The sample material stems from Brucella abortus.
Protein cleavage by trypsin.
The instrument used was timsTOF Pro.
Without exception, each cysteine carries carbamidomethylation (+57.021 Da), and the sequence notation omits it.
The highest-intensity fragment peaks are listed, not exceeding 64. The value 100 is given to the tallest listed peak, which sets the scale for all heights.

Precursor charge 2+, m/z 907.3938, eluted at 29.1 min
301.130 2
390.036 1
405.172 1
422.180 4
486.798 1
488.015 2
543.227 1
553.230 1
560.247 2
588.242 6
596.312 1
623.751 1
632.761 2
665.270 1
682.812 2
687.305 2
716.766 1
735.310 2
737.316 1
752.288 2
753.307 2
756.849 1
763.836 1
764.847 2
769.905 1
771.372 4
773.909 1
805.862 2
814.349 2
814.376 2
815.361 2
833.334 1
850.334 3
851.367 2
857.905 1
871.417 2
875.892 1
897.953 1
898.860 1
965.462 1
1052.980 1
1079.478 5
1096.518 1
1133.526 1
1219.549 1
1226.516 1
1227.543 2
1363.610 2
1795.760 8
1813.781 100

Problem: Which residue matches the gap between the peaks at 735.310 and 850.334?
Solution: Taking the difference yields 115.024, in agreement with aspartate (D), residue mass 115.027.

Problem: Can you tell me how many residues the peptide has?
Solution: Peptide length = 15 residues.

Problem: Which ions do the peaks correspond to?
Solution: 422.180 = y3, 560.247 = a5, 588.242 = b5, 665.270 = y5, 735.310 = b6, 752.288 = y6, 763.836 = y12²⁺, 814.349 = y13²⁺, 850.334 = b7, 851.367 = y7, 1079.478 = y9, 1363.610 = y11, 1813.781 = precursor

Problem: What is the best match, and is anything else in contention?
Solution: {"GETYHFDIVSNESCR": 0.99}

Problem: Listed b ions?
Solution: b5, b6 and b7.